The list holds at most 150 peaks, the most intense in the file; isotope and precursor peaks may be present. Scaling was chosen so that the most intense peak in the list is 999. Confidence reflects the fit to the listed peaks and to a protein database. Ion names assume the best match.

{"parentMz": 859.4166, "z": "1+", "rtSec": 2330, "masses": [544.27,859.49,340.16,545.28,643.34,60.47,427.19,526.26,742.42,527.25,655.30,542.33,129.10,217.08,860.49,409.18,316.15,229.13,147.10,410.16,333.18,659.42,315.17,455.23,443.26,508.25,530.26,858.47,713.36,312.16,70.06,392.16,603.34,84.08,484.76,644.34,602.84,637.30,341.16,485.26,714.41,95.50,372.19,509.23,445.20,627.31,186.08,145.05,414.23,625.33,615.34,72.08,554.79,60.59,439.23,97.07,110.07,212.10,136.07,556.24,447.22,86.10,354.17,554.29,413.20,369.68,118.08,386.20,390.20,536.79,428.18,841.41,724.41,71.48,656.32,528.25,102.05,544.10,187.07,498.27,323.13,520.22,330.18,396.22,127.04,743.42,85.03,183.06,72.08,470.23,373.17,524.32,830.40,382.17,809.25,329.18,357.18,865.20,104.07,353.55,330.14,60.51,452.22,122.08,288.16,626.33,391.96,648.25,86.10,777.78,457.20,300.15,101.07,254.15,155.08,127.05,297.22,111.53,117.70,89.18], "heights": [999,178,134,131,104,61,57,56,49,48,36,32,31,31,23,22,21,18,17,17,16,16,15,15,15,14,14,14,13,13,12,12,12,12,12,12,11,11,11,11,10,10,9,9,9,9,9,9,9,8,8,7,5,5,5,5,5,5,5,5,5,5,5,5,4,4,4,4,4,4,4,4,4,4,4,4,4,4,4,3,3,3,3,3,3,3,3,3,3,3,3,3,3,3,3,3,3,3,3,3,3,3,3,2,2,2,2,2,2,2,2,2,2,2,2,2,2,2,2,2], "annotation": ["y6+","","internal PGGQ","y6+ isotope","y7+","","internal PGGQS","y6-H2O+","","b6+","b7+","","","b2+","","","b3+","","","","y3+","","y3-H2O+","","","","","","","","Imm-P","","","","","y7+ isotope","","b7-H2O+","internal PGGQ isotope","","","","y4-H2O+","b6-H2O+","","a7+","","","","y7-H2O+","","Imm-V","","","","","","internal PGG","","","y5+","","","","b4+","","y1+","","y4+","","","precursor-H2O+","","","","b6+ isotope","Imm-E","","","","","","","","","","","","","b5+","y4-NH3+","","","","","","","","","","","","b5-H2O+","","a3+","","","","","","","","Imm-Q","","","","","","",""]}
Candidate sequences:
1. SEVPGGQSV, probability 70%
2. SEVPNGKE, probability 25%
More than one peptide fits the precursor and some of the fragments.

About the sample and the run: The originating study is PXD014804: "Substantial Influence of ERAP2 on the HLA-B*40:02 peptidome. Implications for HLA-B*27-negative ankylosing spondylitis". Species: Homo sapiens. The study asks how the aminopeptidase ERAP2 shapes the peptide repertoire presented by HLA-B*40:02, an MHC class I allele linked to ankylosing spondylitis. HLA-B*40:02-bound peptides from wild-type and CRISPR ERAP2-knockout C1R-B*40:02 transfectant cells were compared by label-free quantitative LC-MS/MS, with three independent preparations per cell line. The sample: strain: HMy2.C1R transfected with HLA-B*40:02; material: B lymphoblastoid cells; extract: HLA class I-bound peptides (W6/32 immunoaffinity, acid elution). Digestion protocol: none (no protease). Which instrument and fragmentation? Q Exactive and HCD.